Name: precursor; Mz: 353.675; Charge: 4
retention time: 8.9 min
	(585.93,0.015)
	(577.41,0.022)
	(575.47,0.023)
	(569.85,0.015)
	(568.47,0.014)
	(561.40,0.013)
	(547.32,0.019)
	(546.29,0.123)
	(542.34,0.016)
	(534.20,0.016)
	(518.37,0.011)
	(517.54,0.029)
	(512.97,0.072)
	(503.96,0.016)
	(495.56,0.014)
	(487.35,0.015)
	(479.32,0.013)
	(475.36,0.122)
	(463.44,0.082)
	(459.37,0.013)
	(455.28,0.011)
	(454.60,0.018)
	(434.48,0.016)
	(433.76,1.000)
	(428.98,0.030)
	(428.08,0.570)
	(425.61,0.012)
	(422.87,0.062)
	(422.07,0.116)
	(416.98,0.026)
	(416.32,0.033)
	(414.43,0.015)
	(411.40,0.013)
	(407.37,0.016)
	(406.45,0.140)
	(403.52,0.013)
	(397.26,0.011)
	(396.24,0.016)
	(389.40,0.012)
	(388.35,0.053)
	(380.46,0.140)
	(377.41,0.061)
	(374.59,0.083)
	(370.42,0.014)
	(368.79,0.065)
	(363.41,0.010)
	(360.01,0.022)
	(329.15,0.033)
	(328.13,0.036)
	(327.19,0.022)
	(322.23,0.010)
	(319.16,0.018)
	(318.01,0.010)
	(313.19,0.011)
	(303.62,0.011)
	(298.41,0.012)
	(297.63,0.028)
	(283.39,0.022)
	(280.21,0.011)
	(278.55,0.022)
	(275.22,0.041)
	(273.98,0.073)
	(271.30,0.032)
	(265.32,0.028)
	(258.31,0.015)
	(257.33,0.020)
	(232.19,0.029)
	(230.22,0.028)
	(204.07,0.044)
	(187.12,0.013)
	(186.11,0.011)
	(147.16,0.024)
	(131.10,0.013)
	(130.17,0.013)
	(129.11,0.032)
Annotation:
147.16,y1 +K
406.45,y3 +KM
433.76,y7^2
577.41,y10^2 +ISS
428.08,y11^3 +E
546.29,b5
129.11,y1-H2O
407.37,y3 isotope
547.32,b5 isotope
Match: EEISSM[+15.9949]VLTKMK, 45%; EIPFSYLVGDSGK, 15%; EEISSMVLTKM[+15.9949]K, 10%

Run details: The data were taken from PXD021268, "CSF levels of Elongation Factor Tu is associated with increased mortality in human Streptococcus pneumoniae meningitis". This one is from Homo sapiens. Conditions of this sample: material: cerebrospinal fluid; clinical group: pneumococcal meningitis; time: hospital admission, before antibiotics. The peptides result from digestion with trypsin. Instrument = LTQ Orbitrap; fragmentation = CID. Low-resolution MS/MS; allow 0.5 m/z on fragment masses.